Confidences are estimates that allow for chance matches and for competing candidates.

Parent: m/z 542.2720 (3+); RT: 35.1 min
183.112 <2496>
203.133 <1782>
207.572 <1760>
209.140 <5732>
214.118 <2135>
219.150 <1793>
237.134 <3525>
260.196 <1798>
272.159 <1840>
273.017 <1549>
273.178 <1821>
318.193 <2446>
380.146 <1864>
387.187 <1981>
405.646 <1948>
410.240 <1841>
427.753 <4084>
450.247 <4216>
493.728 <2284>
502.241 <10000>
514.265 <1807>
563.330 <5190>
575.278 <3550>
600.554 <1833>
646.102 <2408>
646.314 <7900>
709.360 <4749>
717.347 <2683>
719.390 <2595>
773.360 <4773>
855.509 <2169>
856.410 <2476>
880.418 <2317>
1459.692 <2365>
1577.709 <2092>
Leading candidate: LAGSVVAM(ox)YAAGGANEK 0.90
Elemental formula: C69H113N19O24S | Precursor mass error: +0.9 ppm | Share of listed intensity explained: 17% | Measured neutral mass: 1623.794 Da | Residues the ladder does not order: L1-M8, G12-K17
Fragment ions: y6 (575.278), y7 (646.314), y8 (717.347), y9 (880.418), b5-H2O (410.240)

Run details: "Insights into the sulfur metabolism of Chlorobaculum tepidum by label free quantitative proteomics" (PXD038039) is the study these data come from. Taxonomy: Chlorobaculum tepidum TLS. Sample details: material: extracellular sulfur globules; time: 20 hours post incubation. The protein sample was treated with trypsin for digestion. Fragmentation type: HCD.